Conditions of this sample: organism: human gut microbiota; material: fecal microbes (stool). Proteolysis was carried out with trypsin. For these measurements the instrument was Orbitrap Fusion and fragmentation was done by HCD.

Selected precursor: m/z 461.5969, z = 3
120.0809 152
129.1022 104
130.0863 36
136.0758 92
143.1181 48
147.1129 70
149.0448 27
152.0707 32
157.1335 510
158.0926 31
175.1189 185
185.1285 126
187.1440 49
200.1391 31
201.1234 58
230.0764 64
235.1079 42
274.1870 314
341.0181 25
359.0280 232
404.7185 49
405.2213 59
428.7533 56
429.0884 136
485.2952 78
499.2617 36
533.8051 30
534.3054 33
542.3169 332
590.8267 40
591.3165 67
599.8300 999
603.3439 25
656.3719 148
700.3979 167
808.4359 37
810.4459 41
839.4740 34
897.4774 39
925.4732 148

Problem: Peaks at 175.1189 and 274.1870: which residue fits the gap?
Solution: The gap comes to 99.0681. The residue that fits is valine (V), residue mass 99.0684.

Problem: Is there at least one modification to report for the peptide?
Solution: Nope.

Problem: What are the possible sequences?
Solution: ALDNIRPSLEVR (confidence 99%)

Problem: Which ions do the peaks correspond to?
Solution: 157.1335 a2; 158.0926 y1-NH3; 175.1189 y1; 185.1285 b2; 201.1234 SL internal; 230.0764 DN internal; 274.1870 y2; 428.7533 y7 2+; 485.2952 y8 2+; 499.2617 DNIR internal; 533.8051 y9-NH3 2+; 534.3054 y9-NH3 2+ isotope; 542.3169 y9 2+; 590.8267 y10-H2O 2+; 591.3165 y10-NH3 2+; 599.8300 y10 2+; 603.3439 y5; 656.3719 y11 2+; 700.3979 y6; 839.4740 y7-NH3

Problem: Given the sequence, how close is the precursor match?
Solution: The mass error is +0.8 ppm, as the calculated m/z is 461.5965.

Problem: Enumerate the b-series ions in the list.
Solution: b2.